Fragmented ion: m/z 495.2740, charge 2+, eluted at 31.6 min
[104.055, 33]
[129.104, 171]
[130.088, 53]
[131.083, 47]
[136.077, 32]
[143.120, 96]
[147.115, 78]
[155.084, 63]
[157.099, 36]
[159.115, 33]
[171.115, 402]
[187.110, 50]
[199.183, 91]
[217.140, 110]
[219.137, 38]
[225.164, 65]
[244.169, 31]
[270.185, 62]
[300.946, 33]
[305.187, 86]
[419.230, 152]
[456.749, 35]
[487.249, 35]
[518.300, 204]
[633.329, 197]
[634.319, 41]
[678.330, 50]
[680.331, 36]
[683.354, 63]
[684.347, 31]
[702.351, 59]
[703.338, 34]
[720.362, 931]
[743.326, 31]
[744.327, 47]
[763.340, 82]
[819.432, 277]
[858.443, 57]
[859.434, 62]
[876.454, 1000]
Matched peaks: y1 147.115; y3 305.187; y4 419.230; y5 518.300; y6 633.329; y7 720.362; y8 819.432; y9 876.454; b2 171.115; b3 270.185; y1-H2O 129.104; y1-NH3 130.088; y7-H2O 702.351; y7-NH3 703.338; y9-H2O 858.443; y9-NH3 859.434; a2 143.120; internal GV 157.099; internal VS-CO 159.115; internal VS 187.110
Peptide: IGVSDVNGTK
Probability: 99%
Not ruled out: none in contention
Calculated mass: 988.5189 Da
Precursor error: +14.7 ppm
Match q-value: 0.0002
Source protein: ATP-dependent Clp protease ATP-binding subunit (RAK27_12115, A0AAW9JXQ5)
Location: 145-154
Protein's organism: Carnobacterium maltaromaticum
Observed mass: 988.533 Da

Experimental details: Sample conditions: material: bacterial cells; medium: meat simulation medium; time: exponential growth phase. The protease here was trypsin. Fragmentation was carried out by HCD, with Q Exactive HF-X as the instrument.